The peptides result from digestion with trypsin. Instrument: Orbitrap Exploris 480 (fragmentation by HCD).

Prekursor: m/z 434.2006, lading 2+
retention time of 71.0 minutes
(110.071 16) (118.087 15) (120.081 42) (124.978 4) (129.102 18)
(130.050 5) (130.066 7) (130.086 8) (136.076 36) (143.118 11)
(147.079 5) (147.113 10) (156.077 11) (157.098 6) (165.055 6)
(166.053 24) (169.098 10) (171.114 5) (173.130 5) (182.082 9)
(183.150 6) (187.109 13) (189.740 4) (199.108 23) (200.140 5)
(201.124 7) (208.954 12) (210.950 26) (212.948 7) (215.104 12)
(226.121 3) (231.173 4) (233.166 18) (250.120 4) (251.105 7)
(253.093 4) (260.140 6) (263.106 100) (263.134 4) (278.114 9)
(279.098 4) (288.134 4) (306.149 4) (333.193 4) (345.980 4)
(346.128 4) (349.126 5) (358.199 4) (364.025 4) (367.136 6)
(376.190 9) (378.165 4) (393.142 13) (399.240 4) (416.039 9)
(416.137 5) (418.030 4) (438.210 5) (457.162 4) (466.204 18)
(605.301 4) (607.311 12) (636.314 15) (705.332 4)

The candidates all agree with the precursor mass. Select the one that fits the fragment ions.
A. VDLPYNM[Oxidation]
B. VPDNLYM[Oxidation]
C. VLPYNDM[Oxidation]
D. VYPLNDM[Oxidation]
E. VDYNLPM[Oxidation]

Candidate E: VDYNLPM[Oxidation].

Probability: 98%
Assigned peaks: 136.076: immonium Y, 166.053: y1, 187.109: a2, 199.108: y2-CH4SO, 215.104: b2, 263.106: y2, 376.190: y3, 378.165: b3, 393.142: int DYN, 605.301: b5